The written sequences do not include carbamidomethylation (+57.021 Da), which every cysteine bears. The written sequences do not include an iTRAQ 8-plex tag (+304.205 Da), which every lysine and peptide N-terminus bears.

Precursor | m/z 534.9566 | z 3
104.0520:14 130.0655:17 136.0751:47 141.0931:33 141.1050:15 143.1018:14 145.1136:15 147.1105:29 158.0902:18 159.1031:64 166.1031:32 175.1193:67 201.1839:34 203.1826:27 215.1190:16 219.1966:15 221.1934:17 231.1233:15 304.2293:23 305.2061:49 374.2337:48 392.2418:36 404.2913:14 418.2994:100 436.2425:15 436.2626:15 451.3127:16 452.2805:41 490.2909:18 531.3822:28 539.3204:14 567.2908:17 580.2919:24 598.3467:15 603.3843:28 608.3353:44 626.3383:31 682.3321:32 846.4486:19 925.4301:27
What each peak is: [(175.1193, "y1"), (490.2909, "y4"), (603.3843, "y5"), (392.2418, "b1"), (539.3204, "b2"), (626.3383, "b3"), (158.0902, "y1-NH3"), (608.3353, "b3-H2O"), (598.3467, "a3"), (104.0520, "immonium M")]
Top hit: SFSMQDLTTIR (confidence 99%)
PTMs: only the fixed ones; Molecular formula: C62[13C]7H115N18[15N]O22S; Error: +5.6 ppm; Explained intensity: 25%; Bond coverage: 6 of 10; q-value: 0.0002; Protein's organism: Felis catus; Observed mass: 1601.848 Da; Residues the ladder does not order: M4-D6, T8-I10

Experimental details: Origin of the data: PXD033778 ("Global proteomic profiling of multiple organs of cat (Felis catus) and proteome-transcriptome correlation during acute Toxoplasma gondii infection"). Taxon: Felis catus. Sample details: time: 7 days post-infection. Digestion was done with trypsin. Instrument | TripleTOF 5600.